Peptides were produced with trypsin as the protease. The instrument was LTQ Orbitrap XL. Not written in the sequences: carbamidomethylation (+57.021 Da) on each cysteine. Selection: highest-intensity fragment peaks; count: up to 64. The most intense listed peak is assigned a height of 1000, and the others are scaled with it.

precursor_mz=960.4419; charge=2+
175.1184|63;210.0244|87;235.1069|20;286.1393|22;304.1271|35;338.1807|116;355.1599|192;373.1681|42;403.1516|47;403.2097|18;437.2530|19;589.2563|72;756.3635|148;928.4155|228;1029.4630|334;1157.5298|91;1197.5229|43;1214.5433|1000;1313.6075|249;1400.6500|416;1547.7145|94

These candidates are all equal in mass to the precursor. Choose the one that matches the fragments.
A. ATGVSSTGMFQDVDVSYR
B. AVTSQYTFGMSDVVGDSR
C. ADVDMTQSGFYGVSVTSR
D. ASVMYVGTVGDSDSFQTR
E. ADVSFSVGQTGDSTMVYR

ADVSFSVGQTGDSTMVYR (E). Matching b and y ions: 2 for A, 1 for B, 2 for C, 1 for D and 13 for E.

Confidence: near certain
What each peak is:
  175.1184 y(1)
  338.1807 y(2)
  437.2530 y(3)
  756.3635 y(6)
  928.4155 y(8)
  1029.4630 y(9)
  1157.5298 y(10)
  1214.5433 y(11)
  1313.6075 y(12)
  1400.6500 y(13)
  1547.7145 y(14)
  286.1393 b(3)
  373.1681 b(4)
  1197.5229 y(11)-NH3
  355.1599 b(4)-H2O
  589.2563 b(6)-H2O
  235.1069 int(SF)